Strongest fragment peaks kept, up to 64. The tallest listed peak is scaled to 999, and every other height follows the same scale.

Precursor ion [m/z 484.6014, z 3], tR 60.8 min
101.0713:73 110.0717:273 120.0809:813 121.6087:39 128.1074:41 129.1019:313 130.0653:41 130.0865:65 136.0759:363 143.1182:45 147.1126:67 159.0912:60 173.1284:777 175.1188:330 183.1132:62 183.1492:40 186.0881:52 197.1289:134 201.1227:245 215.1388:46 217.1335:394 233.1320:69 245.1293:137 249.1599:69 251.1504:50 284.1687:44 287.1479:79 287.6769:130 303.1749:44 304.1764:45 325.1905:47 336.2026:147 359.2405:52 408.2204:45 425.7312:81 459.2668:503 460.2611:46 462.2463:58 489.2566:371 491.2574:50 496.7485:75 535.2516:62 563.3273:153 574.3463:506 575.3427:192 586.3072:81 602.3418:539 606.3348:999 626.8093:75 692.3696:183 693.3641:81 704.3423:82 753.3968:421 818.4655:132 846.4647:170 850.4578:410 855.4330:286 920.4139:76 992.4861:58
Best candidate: FRQGIPFFGQVR
Match probability: 99%
Alternative assignments: none found
Error: -0.7 ppm
Share of listed intensity explained: 52%
Bond coverage: 7 of 11
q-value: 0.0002
Protein: Alpha-2-macroglobulin (A2M, P01023)
Location: 359-370
Taxon: Homo sapiens
Specificity: one end was not made by the enzyme
Order taken from the database: F1-R2, Q3-G4, G9-V11
Fragment assignments: 101.0713 (imm(Q)); 120.0809 (imm(F)); 175.1188 (y1); 186.0881 (internal QG); 245.1293 (b4(2+)); 287.1479 (b2-17); 304.1764 (b2); 425.7312 (y7(2+)); 459.2668 (y4); 489.2566 (b4); 574.3463 (a5); 602.3418 (b5); 606.3348 (y5); 753.3968 (y6); 818.4655 (a7); 846.4647 (b7); 850.4578 (y7)

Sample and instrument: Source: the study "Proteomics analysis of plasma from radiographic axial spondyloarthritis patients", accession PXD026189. The sample under study is from Homo sapiens. Sample details: material: depleted plasma; time: baseline; treatment: none (pre-treatment); clinical group: axial spondyloarthritis, non-responder. Peptides were generated by digestion with trypsin. The experiment used Q Exactive HF as its mass spectrometer.